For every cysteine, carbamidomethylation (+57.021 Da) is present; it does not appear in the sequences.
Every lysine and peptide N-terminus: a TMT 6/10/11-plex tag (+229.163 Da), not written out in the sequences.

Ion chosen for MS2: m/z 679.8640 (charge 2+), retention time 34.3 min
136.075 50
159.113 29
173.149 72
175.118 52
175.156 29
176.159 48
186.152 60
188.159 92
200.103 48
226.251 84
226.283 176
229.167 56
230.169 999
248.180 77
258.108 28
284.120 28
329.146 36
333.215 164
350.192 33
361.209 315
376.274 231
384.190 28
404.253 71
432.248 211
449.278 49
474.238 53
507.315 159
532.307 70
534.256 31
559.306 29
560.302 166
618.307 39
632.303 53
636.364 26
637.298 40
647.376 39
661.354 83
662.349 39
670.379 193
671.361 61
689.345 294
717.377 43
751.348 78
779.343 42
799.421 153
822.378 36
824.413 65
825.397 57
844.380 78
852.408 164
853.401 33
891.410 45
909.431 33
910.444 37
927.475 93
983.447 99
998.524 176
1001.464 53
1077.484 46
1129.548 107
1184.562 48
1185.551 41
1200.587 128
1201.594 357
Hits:
1. MAQEYMK - 0.99
Modifications: only the fixed ones; Elemental formula: C54[13C]8H101N11[15N]2O16S2; Calculated monoisotopic mass: 1357.7140 Da; Precursor mass error: -0.4 ppm; Share of listed intensity explained: 60%; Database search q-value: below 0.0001; Source protein: Mitogen-activated protein kinase kinase kinase 7 (MAP3K7, O43318); Residues: 529-535; Neutral mass: 1357.713 Da; Stretches of unproven order: none
Ion assignments:
136.075 50 immonium Y
159.113 29 ?
173.149 72 ?
175.118 52 ?
175.156 29 ?
176.159 48 ?
186.152 60 ?
188.159 92 ?
200.103 48 int. AQ
226.251 84 ?
226.283 176 ?
229.167 56 ?
230.169 999 whole tag
248.180 77 ?
258.108 28 int. QE
284.120 28 ?
329.146 36 int. AQE
333.215 164 a1
350.192 33 ?
361.209 315 b1
376.274 231 y1
384.190 28 ?
404.253 71 a2
432.248 211 b2
449.278 49 ?
474.238 53 ?
507.315 159 y2
532.307 70 a3
534.256 31 ?
559.306 29 ?
560.302 166 b3
618.307 39 ?
632.303 53 ?
636.364 26 ?
637.298 40 ?
647.376 39 ?
661.354 83 a4
662.349 39 ?
670.379 193 y3
671.361 61 ?
689.345 294 b4
717.377 43 ?
751.348 78 ?
779.343 42 ?
799.421 153 y4
822.378 36 ?
824.413 65 a5
825.397 57 ?
844.380 78 ?
852.408 164 b5
853.401 33 ?
891.410 45 ?
909.431 33 ?
910.444 37 y5-NH3
927.475 93 y5
983.447 99 b6
998.524 176 y6
1001.464 53 ?
1077.484 46 ?
1129.548 107 ?
1184.562 48 ?
1185.551 41 ?
1200.587 128 ?
1201.594 357 ?

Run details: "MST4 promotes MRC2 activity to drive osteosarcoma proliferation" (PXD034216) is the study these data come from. Sample: Homo sapiens. Conditions of this sample: strain: SaOS-2; material: osteosarcoma cells; tmt mix: MST4 overexpression and empty vector control, three replicates each. Cleavage enzyme: trypsin. Instrument: Orbitrap Fusion, HCD.